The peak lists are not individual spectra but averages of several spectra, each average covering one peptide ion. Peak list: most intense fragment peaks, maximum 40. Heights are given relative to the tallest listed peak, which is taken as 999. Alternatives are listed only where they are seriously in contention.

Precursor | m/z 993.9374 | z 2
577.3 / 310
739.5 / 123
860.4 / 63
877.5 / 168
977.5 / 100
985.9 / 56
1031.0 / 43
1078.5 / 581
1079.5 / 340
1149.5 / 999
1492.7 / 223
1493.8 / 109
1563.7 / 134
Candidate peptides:
1. IFYAEDVASNNADDTDAR | probable
Mods: none
Chemical formula: C83H123N23O34
Explained intensity: 96%
Peak labels:
y5 577.3
b6 739.5
y8-NH3 860.4
y8 877.5
parent-NH3++ 985.9
y10 1078.5
y10 isotope 1079.5
y11 1149.5
y14 1492.7
y14 isotope 1493.8
y15 1563.7

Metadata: The material is from Zea mays. Fragmentation technique: HCD. MS2 resolution: low (0.5 m/z tolerance).